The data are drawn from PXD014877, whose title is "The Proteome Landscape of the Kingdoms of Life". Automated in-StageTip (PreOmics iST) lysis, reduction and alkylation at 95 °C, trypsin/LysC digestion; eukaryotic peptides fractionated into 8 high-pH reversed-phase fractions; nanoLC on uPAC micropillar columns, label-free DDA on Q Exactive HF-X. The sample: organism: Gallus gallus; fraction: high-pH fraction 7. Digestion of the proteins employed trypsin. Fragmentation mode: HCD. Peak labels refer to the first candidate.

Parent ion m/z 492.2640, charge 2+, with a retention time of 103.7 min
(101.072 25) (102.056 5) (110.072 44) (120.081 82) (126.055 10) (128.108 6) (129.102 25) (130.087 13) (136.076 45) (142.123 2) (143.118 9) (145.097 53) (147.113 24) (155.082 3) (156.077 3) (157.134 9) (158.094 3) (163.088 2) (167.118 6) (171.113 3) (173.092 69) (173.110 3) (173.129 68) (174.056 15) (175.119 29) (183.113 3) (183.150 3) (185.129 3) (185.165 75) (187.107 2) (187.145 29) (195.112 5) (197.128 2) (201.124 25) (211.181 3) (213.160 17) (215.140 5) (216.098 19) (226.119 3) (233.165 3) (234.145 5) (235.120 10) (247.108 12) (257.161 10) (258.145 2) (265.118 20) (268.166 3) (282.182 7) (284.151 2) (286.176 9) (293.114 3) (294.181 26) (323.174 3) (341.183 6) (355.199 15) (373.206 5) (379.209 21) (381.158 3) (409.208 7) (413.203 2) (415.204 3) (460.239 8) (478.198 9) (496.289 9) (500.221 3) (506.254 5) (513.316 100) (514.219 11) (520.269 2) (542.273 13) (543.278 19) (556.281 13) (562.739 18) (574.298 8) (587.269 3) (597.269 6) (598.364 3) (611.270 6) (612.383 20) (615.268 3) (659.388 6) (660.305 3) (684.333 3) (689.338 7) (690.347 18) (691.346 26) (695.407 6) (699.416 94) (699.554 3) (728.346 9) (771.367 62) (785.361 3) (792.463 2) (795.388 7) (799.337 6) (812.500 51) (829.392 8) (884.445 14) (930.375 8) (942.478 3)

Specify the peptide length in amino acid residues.
A total of 8 residues.

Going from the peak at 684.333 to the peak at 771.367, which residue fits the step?
The match is serine (S): gap 87.034, residue mass 87.032.

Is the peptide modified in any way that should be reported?
No, none.

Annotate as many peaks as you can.
  147.113 y1
  294.181 y2
  409.208 y3
  556.281 y4
  684.333 y5
  771.367 y6
  884.445 y7
  213.160 b2
  690.347 b6
  129.102 y1-18
  130.087 y1-17
  282.182 b3-18
  185.165 a2
  101.072 Q immonium
  120.081 F immonium

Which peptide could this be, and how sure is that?
VLSQFDFK (near certain)

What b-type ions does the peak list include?
b2 and b6.